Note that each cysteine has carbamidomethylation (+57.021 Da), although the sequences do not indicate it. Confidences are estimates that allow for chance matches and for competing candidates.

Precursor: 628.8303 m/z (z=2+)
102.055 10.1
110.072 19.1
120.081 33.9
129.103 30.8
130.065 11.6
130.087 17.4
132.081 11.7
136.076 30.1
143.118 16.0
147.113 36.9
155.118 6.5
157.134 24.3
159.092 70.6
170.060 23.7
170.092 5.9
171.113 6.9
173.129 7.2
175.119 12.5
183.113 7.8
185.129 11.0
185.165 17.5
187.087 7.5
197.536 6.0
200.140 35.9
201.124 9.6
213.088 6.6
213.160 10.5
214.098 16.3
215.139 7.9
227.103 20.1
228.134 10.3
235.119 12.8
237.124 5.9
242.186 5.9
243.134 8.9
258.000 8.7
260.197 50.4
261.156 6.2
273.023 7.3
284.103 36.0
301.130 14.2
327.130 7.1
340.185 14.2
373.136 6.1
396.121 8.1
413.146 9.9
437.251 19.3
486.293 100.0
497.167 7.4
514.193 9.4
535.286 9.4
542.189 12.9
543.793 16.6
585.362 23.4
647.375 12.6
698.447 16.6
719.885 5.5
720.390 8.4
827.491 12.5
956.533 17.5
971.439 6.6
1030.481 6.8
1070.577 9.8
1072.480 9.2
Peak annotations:
147.11  y1+ +K
260.20  y2+ +I
486.29  y4+ +PQ(+0.98)
585.36  y5+ +V
698.45  y6+ +I
827.49  y7+ +E
956.53  y8+ +E
1070.58  y9+ +N
301.13  b2+ +WN
129.10  y1-H2O+
130.09  y1-NH3+
242.19  y2-H2O+
284.10  b2-NH3+
413.15  b3-NH3+
542.19  b4-NH3+
185.17  int(IV-CO)
213.16  int(IV)
215.14  int(EI-CO)
227.10  int(PQ(+0.98))
243.13  int(EI)
340.19  int(PQ(+0.98)I)
373.14  int(NEE)
102.06  E immonium
159.09  W immonium
Assignment: WNEEIVPQ(+0.98)IK (confident, 99%)
Modified residues: deamidation on Q8 | Formula: C58H89N13O18 | Bond coverage: 8 of 9 | Stretches of unproven order: P7-Q8

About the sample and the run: The origin of the sample is Homo sapiens. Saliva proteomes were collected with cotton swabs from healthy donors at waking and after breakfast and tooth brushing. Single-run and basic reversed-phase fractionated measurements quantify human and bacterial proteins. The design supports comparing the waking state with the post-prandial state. Sample conditions: material: saliva; clinical group: healthy; fraction: 3. Fragmentation method: HCD.